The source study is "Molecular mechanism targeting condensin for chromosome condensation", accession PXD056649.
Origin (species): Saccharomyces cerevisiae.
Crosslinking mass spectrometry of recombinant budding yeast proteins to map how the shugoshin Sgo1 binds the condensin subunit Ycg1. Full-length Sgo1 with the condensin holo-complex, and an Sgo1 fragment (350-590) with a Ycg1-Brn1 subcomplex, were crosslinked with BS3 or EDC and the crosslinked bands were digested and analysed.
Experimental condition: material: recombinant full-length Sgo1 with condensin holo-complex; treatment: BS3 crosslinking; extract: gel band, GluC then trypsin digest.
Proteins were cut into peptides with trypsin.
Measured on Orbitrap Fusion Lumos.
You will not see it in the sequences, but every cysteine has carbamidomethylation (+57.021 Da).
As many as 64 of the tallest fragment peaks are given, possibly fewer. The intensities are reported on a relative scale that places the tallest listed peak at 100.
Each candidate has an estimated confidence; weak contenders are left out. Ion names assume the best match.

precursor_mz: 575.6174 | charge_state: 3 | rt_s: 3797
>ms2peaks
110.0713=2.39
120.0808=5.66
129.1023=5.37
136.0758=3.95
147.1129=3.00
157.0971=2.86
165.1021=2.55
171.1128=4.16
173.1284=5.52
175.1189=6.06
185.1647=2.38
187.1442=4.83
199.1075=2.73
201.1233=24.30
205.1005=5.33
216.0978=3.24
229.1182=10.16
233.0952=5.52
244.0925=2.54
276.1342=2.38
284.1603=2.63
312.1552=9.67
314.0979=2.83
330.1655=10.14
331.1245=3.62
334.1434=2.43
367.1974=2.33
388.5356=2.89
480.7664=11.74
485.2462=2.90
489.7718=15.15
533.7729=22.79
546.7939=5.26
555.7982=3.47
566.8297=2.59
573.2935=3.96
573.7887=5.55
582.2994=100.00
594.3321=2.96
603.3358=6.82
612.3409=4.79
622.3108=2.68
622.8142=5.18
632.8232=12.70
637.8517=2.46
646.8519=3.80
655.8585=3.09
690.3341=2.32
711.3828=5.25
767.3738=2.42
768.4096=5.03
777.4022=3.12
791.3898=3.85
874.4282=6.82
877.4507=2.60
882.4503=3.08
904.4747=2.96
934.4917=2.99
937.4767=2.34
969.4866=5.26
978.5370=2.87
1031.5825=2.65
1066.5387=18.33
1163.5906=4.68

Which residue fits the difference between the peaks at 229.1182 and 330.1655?
For a gap of 101.0473, the match is threonine (T), with residue mass 101.0477.

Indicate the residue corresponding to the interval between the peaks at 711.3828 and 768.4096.
The two peaks differ by 57.0268; this matches glycine (G), residue mass 57.0215.

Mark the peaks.
175.1189 -> y1 +R; 711.3828 -> y7; 768.4096 -> y8 +G; 882.4503 -> y9 +N; 969.4866 -> y10 +S; 485.2462 -> y10(2+); 1066.5387 -> y11 +P; 533.7729 -> y11(2+); 1163.5906 -> y12 +P; 582.2994 -> y12(2+); 632.8232 -> y13(2+) +T; 229.1182 -> b2 +DL; 330.1655 -> b3 +T; 573.2935 -> y12-H2O(2+); 573.7887 -> y12-NH3(2+); 312.1552 -> b3-H2O; 201.1233 -> a2; 171.1128 -> internal-TP-CO; 199.1075 -> internal-TP; 205.1005 -> internal-TM-CO; 233.0952 -> internal-TM; 334.1434 -> internal-TMT; 110.0713 -> H immonium

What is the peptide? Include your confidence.
* DLTMTPPSNGHGALSAR 0.99

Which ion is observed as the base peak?
Assignment for m/z 582.2994: y12(2+), i.e. the last 12 residues (PPSNGHGALSAR), charge 2+.

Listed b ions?
b2 and b3.

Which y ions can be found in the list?
y1, y7, y8, y9, y10, y11, y12 and y13.